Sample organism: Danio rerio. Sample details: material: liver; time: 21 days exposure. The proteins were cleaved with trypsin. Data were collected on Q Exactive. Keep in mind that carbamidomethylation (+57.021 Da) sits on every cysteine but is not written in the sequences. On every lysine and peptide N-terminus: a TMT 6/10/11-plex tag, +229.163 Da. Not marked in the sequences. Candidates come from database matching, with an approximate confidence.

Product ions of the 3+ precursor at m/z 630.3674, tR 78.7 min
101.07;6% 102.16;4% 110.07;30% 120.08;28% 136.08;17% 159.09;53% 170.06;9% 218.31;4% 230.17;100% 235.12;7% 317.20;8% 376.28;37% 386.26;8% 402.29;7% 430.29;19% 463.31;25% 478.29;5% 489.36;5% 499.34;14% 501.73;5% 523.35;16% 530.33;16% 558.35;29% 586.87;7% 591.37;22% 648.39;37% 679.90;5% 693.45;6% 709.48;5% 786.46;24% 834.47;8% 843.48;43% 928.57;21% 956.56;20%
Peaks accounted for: 230.17 -> intact tag; 159.09 -> immonium W; 843.48 -> b6; 376.28 -> y1; 648.39 -> y4; 558.35 -> b3; 463.31 -> y2; 786.46 -> b5; 591.37 -> y3; 928.57 -> a7; 956.56 -> b7; 430.29 -> b2; 317.20 -> b1; 834.47 -> y5; 402.29 -> a2; 101.07 -> immonium Q
Best hit: SIQLDGLVWGQSK 99%
Chemical formula: C80[13C]8H143N19[15N]2O24
Calculated monoisotopic mass: 1888.0824 Da
From protein: Elongation factor 1-beta (eef1b2, Q7ZV16)
Position in protein: 164-176
Residues the ladder does not order: L4-D5